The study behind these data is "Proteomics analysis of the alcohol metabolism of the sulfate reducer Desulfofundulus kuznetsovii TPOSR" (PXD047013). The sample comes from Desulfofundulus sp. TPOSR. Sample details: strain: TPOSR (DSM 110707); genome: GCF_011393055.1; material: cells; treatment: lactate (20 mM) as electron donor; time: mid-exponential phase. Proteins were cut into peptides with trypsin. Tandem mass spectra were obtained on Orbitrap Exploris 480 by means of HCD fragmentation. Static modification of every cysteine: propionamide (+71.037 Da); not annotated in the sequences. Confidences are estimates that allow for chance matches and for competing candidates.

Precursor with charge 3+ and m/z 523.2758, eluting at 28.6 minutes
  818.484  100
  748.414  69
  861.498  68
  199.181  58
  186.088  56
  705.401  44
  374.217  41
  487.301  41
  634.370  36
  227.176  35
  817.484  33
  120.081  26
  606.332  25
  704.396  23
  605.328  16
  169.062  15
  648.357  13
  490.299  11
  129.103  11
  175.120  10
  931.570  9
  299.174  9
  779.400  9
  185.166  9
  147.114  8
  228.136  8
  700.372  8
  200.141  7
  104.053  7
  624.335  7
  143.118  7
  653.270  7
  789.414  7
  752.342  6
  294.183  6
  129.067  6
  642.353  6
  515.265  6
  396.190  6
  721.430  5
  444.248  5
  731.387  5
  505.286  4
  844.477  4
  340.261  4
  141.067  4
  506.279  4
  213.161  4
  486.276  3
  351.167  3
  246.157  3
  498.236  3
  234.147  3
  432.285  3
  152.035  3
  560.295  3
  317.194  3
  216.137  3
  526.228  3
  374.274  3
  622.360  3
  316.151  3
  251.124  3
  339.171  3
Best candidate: SKLDPTFMSEVVSK
Conf.: 0.90
Molecular formula: C69H114N16O23S
Calculated monoisotopic mass: 1566.7963 Da
Precursor mass error: +5.9 ppm
Backbone bonds with an ion: 8 of 13
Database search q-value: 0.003
Observed mass: 1566.806 Da
Peak identities: 104.053 = immonium M; 120.081 = immonium F; 129.103 = y(1)-18; 147.114 = y(1); 216.137 = b(2); 234.147 = y(2); 432.285 = y(4); 444.248 = b(4); 624.335 = b(6)-18; 642.353 = b(6); 648.357 = y(6); 779.400 = y(7); 789.414 = b(7)